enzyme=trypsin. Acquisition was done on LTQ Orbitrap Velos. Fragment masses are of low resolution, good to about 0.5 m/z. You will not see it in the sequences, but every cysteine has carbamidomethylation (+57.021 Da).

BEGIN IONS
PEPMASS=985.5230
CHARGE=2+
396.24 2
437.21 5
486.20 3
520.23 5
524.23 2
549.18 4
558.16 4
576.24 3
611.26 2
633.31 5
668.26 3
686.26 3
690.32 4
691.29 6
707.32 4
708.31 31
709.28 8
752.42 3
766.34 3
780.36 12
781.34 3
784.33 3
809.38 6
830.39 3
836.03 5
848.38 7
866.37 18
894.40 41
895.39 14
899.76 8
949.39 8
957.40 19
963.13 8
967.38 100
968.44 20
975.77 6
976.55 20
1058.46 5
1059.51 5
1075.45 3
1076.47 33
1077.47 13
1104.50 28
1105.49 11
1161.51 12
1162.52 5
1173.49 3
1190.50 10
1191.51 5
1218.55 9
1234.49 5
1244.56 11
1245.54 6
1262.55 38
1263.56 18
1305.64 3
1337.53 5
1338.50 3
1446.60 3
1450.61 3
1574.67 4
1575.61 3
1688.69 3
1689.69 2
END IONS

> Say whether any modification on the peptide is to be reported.
Yep: a heavy SILAC label on R2 and a SILAC label on K17.

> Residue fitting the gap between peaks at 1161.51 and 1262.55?
The separation is 101.04, consistent with threonine (T) at residue mass 101.05.

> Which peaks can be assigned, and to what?
y3: 396.24
y4: 524.23
y5: 611.26
y6: 708.31
y7: 809.38
y8: 866.37
y10: 1076.47
y11: 1190.50
y12: 1337.53
y13: 1450.61
b4: 520.23
b5: 633.31
b6: 780.36
b7: 894.40
b9: 1104.50
b10: 1161.51
b11: 1262.55
b13: 1446.60
b14: 1574.67
b15: 1688.69
y6-H2O: 690.32
y6-NH3: 691.29
y8-H2O: 848.38
y10-H2O: 1058.46
y11-NH3: 1173.49
b11-H2O: 1244.56
a6: 752.42
precursor-H2O(2+): 976.55
y6 13C: 709.28
b6 13C: 781.34
b7 13C: 895.39
y10 13C: 1077.47
b9 13C: 1105.49
b10 13C: 1162.52
y11 13C: 1191.51
b11 13C: 1263.56
y12 13C: 1338.50
b14 13C: 1575.61
b15 13C: 1689.69

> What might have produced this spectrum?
{"VR[Label:13C(6)]EEIFNPLGTPSQNMK[Label:2H(4)]": "99%"}

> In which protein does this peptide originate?
Interferon-induced GTP-binding protein Mx2 (MX2, P20592), residues 592 to 608.

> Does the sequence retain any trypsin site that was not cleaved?
No.